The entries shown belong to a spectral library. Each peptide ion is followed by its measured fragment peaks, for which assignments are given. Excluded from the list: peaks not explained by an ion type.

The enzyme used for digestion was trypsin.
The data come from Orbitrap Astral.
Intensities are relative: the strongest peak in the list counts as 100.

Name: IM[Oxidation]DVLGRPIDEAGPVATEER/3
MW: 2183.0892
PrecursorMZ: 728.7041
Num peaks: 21
175.119 15 y1
197.128 16 b2-CH4SO
261.126 26 b2
263.069 13 int(M[Oxidation]D)
304.161 13 y2
376.153 23 b3
447.226 13 a4
475.220 12 b4
605.288 19 y5
707.368 14 parent-CH4SO 3+
798.902 18 y15 2+
799.401 32 y15 2+ isotope
801.408 24 y7
855.442 35 y16 2+
855.943 56 y16 2+ isotope
858.431 18 y8
904.978 17 y17 2+
929.471 13 y9
962.488 72 y18 2+
962.991 100 y18 2+ isotope
1036.008 16 y19 2+
Reliability: firm, 99%

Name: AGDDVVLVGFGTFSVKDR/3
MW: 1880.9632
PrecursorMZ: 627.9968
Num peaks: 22
120.080 65 imm(F)
175.119 52 y1
185.164 94 int(VL-CO)
213.159 68 int(VL)
244.092 74 b3
330.129 38 int(DDV)
359.120 86 b4
430.193 79 a5
455.242 41 y8 2+
458.187 42 b5
528.777 36 y9 2+
557.287 95 y10 2+
557.788 100 y10 2+ isotope
597.815 39 y11-H2O 2+
604.341 47 y5
606.820 70 y11 2+
663.363 37 y12 2+
751.410 43 y6
852.456 35 y7
909.475 80 y8
1113.564 78 y10
1114.570 94 y10 isotope
Reliability: firm, 99%

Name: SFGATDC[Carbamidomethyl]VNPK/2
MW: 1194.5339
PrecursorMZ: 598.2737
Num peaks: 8
129.102 19 y1-H2O
207.113 100 a2
235.107 30 b2
244.165 22 y2
292.129 27 b3
732.334 20 y6
833.382 22 y7
961.439 35 y9
Reliability: firm, 99%

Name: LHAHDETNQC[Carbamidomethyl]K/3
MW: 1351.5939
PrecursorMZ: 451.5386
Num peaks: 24
110.071 45 imm(H)
129.102 100 y1-H2O
133.043 20 imm(C(cam))
147.113 23 y1
181.108 20 int(HA-CO)
209.103 53 int(HA)
223.155 19 a2
230.126 22 b4 2+
251.150 43 b2
287.640 52 b5 2+
307.143 36 y2
324.130 17 int(AHD)
352.161 31 b6 2+
413.843 70 y10 3+
417.191 15 y3-H2O
418.176 25 y3-NH3
445.535 32 parent-H2O 3+
516.215 26 y8 2+
523.737 17 b9 2+
549.245 25 y4
551.732 35 y9 2+
620.262 60 y10 2+
650.292 62 y5
894.360 32 y7
Reliability: firm, 99%